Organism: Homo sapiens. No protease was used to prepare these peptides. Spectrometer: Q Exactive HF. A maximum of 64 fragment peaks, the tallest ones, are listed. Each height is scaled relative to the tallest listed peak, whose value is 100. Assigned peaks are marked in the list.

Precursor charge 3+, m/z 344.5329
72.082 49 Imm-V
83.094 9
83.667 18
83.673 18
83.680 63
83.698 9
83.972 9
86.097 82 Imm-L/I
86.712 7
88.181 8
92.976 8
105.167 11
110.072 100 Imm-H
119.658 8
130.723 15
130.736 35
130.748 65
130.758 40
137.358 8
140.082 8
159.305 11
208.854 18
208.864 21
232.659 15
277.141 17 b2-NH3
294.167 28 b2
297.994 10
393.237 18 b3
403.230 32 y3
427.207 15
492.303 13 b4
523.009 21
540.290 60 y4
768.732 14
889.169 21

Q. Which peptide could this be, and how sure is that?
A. HRVVHRDL
Confidence: very high

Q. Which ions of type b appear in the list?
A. b2, b3 and b4.

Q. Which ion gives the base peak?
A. m/z 110.072 is labelled Imm-H, which refers to the immonium ion of histidine.